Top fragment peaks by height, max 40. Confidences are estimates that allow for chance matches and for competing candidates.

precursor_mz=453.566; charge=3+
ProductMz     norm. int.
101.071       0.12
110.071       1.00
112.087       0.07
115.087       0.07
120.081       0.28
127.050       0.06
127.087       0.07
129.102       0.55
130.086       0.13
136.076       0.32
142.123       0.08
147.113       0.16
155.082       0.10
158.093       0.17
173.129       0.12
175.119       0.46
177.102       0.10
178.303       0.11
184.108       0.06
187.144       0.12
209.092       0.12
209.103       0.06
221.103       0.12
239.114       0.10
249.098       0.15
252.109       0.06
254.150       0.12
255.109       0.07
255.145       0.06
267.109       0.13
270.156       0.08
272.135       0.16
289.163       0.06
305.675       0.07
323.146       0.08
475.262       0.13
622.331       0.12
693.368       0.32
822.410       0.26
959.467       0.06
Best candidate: ITGQHEAFSVNR
Conf.: 99%
PTMs: none
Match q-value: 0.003
From protein: Laminin subunit alpha (O3P69_010835, A0AAW0TGI6)
Neutral mass: 1357.676 Da
Residues whose order the peaks leave open: I1-Q4, S9-V10
Peak annotations: 101.071 is immonium Q, 110.071 is immonium H, 112.087 is immonium R-NH3, 120.081 is immonium F, 158.093 is y1-NH3, 175.119 is y1, 187.144 is a2, 239.114 is int. HE-CO, 249.098 is int. HE-H2O, 254.150 is b3-H2O, 267.109 is int. HE, 272.135 is y2-NH3, 289.163 is y2, 323.146 is int. GQH, 475.262 is y4, 622.331 is y5, 693.368 is y6, 822.410 is y7, 959.467 is y8

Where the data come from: In terms of species, the sample is from Scylla paramamosain. The proteins had been digested by trypsin. For these measurements the instrument was Orbitrap Fusion Lumos and fragmentation was done by HCD.